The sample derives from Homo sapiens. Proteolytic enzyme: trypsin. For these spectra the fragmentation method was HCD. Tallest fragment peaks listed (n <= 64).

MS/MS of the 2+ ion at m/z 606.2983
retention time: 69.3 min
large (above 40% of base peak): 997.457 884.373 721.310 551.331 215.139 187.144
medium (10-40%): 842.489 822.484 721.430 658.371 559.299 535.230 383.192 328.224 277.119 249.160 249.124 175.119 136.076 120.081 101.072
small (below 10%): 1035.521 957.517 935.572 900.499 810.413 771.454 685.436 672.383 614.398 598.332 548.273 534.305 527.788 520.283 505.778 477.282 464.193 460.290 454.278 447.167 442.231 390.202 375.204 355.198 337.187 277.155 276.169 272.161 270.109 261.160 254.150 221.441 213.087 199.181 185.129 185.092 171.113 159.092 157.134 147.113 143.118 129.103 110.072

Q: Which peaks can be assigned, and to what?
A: y1 at 175.119, y3 at 464.193, y4 at 535.230, y5 at 721.310, y6 at 884.373, y7 at 997.457, b2 at 215.139, b3 at 328.224, y3-NH3 at 447.167, a2 at 187.144, internal LY-CO at 249.160, internal LY at 277.155, Imm-Y at 136.076, Imm-W at 159.092

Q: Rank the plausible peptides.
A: TLLYWAC(cam)ER 0.99

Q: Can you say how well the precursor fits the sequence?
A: The theoretical m/z is 606.2975, which gives an error of +1.3 ppm.

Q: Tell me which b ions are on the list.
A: b2 and b3.